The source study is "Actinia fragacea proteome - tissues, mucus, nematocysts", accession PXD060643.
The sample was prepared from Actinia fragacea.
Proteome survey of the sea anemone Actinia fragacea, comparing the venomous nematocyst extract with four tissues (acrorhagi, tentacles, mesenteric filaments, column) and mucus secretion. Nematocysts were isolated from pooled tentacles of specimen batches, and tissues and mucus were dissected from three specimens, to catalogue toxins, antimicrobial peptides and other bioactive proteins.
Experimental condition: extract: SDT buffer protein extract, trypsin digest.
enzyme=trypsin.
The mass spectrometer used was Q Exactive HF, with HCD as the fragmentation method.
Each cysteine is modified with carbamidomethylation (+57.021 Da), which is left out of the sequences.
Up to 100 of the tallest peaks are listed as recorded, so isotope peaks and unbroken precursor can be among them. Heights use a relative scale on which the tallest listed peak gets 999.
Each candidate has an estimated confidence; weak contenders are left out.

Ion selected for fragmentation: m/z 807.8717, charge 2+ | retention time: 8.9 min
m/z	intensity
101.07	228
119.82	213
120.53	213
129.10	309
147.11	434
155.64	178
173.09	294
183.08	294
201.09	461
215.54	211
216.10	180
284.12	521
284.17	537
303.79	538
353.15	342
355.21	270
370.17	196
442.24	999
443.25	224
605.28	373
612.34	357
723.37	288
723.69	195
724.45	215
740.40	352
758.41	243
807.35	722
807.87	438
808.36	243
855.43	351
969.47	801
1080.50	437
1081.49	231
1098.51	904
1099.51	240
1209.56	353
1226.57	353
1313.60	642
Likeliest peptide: EATSQENDQGISAHK
Conf.: 99%
PTMs: none | Formula: C64H103N21O28 | Calculated monoisotopic mass: 1613.7281 Da | Matched intensity: 74% | Bonds covered: 12 of 14 | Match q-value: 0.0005 | From protein: peptidylprolyl isomerase (LOC116308236, A0A6P8J4C0) | Order taken from the database: E1-A2, G10-I11
Interpreted peaks: 101.07 is imm(Q); 129.10 is y1-H2O; 147.11 is y1; 173.09 is a2; 183.08 is b2-H2O; 201.09 is b2; 216.10 is internal SQ; 284.12 is b3-H2O; 284.17 is y2; 355.21 is y3; 442.24 is y4; 443.25 is y4 isotope; 605.28 is y11-NH3++; 612.34 is y6; 723.37 is y7-NH3; 740.40 is y7; 807.87 is parent++; 855.43 is y8; 969.47 is y9; 1080.50 is y10-H2O; 1098.51 is y10; 1099.51 is y10 isotope; 1209.56 is y11-NH3; 1226.57 is y11; 1313.60 is y12